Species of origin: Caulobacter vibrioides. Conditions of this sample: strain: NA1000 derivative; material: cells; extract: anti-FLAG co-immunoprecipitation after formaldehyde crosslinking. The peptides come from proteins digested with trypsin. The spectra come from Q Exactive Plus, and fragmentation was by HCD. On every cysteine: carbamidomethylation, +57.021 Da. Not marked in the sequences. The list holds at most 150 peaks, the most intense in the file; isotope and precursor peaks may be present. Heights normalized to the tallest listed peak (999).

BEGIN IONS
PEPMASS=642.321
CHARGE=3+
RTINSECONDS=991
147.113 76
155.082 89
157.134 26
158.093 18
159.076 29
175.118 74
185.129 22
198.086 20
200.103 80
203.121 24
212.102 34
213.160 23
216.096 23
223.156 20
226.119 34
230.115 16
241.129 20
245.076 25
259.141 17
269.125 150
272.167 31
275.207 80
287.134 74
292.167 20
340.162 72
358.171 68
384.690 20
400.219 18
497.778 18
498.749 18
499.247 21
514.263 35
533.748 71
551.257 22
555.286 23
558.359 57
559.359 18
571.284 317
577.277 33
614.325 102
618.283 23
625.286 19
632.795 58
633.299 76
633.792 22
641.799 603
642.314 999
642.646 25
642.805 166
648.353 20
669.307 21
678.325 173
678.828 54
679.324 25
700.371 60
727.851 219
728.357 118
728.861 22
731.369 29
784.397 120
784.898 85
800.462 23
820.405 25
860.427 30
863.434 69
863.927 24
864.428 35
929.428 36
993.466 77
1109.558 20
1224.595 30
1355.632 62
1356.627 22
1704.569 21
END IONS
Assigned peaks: y1 +K 147.113, y2 +K 275.207, y5 +PSV 558.359, y7 +QN 800.462, y9(2+) +GH 497.778, y10 +D 1109.558, y10(2+) 555.286, y11 +D 1224.595, y12 +M 1355.632, y12(2+) 678.325, y13(2+) +V 727.851, y14(2+) +I 784.397, y16(2+) +SA 863.434, b3 +AGA 200.103, b4 +S 287.134, b5 +A 358.171, b4-H2O 269.125, b5-H2O 340.162, b13-H2O(2+) 618.283, a4 259.141, int(AI-CO) 157.134, int(AS) 159.076, int(AI) 185.129, int(GAS-H2O) 198.086, int(NP) 212.102, int(IV) 213.160, int(GAS) 216.096, int(ASA) 230.115, y5 iso1 559.359, y12(2+) iso1 678.828, y12(2+) iso2 679.324, y13(2+) iso1 728.357, y13(2+) iso2 728.861, y14(2+) iso1 784.898, y12 iso1 1356.627
Best match: AGASAIVMDDGHQNPSVKK
Match probability: 99%
Mods: none; Molecular formula: C80H133N25O28S; Theoretical neutral mass: 1923.9473 Da; Taxon: Caulobacter vibrioides